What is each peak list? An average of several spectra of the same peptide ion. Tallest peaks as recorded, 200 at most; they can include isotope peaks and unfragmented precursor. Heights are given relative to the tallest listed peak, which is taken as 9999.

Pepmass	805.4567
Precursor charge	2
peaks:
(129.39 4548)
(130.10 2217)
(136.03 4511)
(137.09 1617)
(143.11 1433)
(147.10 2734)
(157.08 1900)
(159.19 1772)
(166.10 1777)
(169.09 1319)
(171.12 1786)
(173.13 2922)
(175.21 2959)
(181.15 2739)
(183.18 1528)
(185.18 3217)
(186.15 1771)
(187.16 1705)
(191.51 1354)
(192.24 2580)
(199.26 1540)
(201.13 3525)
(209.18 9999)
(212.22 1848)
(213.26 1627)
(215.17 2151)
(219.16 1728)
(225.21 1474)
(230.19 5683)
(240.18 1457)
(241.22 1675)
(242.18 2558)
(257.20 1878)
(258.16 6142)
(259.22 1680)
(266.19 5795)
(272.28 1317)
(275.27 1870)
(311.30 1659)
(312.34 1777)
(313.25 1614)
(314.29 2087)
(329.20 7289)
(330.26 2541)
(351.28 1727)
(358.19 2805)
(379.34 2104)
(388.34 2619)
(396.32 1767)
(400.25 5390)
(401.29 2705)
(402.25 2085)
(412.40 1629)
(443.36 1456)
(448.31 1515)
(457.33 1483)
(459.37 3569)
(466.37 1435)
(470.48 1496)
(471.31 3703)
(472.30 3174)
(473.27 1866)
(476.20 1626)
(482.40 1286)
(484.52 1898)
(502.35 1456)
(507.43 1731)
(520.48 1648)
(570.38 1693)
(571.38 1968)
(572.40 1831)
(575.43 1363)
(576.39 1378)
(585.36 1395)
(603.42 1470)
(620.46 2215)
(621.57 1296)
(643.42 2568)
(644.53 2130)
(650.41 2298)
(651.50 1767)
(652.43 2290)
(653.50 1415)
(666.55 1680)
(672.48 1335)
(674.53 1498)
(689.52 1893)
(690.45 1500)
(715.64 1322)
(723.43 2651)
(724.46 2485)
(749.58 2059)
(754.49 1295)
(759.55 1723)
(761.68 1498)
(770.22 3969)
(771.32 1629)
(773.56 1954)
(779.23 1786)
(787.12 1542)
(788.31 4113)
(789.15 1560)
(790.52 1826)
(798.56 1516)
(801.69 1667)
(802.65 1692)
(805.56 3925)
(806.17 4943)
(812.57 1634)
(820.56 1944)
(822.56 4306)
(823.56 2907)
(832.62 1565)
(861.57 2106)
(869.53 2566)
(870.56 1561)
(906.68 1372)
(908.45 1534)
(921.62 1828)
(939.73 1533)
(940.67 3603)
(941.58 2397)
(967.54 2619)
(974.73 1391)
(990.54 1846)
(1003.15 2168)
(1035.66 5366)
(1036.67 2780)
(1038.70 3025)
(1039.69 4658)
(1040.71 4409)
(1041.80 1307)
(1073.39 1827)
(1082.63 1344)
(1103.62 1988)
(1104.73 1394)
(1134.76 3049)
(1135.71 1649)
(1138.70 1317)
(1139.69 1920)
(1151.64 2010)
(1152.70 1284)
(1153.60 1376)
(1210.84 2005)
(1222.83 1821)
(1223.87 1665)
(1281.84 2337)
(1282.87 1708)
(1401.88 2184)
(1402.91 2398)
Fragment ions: 147.10: y1 | 181.15: a2 | 209.18: b2 | 257.20: y2-H2O | 266.19: b3 | 275.27: y2 | 351.28: a4 | 379.34: b4 | 388.34: y3 | 459.37: y4 | 507.43: b5 | 603.42: b6-NH3 | 620.46: b6 | 643.42: y6 | 749.58: b7 | 770.22: y14²⁺ | 790.52: y7 | 820.56: b8 | 861.57: y8 | 967.54: b9 | 990.54: y9 | 1038.70: b10 | 1103.62: y10 | 1104.73: y10+i | 1151.64: b11 | 1152.70: b11+i | 1222.83: b12 | 1223.87: b12+i | 1401.88: y13 | 1402.91: y13+i
ID: AHGLQLEAFALALQK
Conf.: high, 99%
Mods: none
Formula: C74H120N20O20

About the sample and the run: The sample was taken from Zea mays. Peptide fragmentation: HCD. MS2 resolution: low (0.5 m/z tolerance).